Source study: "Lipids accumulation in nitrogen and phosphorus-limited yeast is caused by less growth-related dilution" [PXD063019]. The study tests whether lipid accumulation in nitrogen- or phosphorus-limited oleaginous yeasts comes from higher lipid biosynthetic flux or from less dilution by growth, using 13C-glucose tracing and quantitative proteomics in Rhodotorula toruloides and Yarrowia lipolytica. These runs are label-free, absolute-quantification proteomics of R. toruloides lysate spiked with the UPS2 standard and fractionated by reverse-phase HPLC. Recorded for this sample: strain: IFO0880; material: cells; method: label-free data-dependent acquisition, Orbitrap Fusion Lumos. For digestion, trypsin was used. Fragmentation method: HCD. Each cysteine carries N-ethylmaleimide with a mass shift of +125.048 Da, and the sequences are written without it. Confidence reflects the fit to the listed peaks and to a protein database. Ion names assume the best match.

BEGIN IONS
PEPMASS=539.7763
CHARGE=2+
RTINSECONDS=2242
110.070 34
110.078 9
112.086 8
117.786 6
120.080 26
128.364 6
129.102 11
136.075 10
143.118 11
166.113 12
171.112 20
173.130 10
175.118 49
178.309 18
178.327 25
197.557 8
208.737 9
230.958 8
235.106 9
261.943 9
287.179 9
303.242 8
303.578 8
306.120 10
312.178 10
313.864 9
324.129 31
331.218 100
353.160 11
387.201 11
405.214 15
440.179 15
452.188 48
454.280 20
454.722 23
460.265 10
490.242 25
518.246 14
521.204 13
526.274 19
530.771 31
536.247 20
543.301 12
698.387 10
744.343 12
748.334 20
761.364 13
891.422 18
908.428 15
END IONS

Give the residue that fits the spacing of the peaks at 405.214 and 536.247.
The distance between the peaks is 131.033, which fits the residue mass of methionine (M), 131.040.

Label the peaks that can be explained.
[(175.118, "y1"), (331.218, "y2"), (543.301, "y4"), (761.364, "y6"), (908.428, "y7"), (454.722, "y7²⁺"), (490.242, "y8²⁺"), (171.112, "b2"), (405.214, "b4"), (536.247, "b5"), (748.334, "b7"), (526.274, "y4-NH3"), (744.343, "y6-NH3"), (891.422, "y7-NH3"), (387.201, "b4-H2O"), (518.246, "b5-H2O"), (143.118, "a2"), (530.771, "precursor-H2O²⁺"), (235.106, "FS internal"), (112.086, "immonium R-NH3"), (120.080, "immonium F")]

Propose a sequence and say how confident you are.
VAFSMPDRR, very strong, 99%

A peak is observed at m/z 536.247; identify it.
For m/z 536.247, the assignment is b5: the first 5 residues (VAFSM), charge 1+.